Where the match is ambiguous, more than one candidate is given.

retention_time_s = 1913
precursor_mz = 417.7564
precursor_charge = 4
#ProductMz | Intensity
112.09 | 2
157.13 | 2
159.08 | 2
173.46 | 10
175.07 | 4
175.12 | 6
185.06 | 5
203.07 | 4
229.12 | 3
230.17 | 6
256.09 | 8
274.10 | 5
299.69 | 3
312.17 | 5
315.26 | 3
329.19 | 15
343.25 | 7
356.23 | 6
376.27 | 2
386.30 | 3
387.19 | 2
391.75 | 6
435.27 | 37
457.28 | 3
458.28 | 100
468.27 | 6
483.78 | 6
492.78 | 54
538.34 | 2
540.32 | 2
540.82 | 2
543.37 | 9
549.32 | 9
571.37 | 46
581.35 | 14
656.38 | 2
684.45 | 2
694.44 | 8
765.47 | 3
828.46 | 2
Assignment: [TMT6plex]-IDILDSALLRPGR - very high
PTMs: a TMT 6/10/11-plex tag on the N-terminus | Molecular formula: C71[13C]4H131N20[15N]O21 | Precursor error: +1.9 ppm | Matched intensity: 94% | Bonds covered: 10 of 12 | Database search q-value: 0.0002 | Precursor neutral mass: 1666.996 Da | Order taken from the database: L9-R10, P11-G12
Identified fragments: y_1 = 175.12, y_3 = 329.19, y_5 2+ = 299.69, y_6 2+ = 356.23, y_7 2+ = 391.75, y_8 2+ = 435.27, y_9 2+ = 492.78, y_10 2+ = 549.32, b_1 = 343.25, b_2 = 458.28, b_3 = 571.37, b_4 = 684.45, y_3-NH3 = 312.17, y_4-NH3 = 468.27, y_5-NH3 = 581.35, y_6-NH3 = 694.44, y_7-NH3 = 765.47, y_9-H2O 2+ = 483.78, y_10-H2O 2+ = 540.32, a_1 = 315.26, a_3 = 543.37, internal SA = 159.08, internal DS-CO = 175.07, internal DS-H2O = 185.06, internal DS = 203.07, internal DI = 229.12, internal DSA-H2O = 256.09, internal DSA = 274.10, internal LDSA = 387.19, R-NH3 immonium = 112.09, tag ion = 230.17, y_10-H2O 2+ isotope = 540.82

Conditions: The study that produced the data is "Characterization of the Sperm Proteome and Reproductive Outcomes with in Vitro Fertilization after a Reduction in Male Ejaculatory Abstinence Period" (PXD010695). The sample is from Homo sapiens. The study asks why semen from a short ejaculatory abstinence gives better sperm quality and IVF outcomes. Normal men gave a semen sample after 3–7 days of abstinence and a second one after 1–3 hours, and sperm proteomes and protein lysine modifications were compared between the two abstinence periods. Experimental condition: material: sperm from semen; clinical group: normal. Proteolysis: trypsin. Spectra from Orbitrap Fusion, fragmentation method HCD.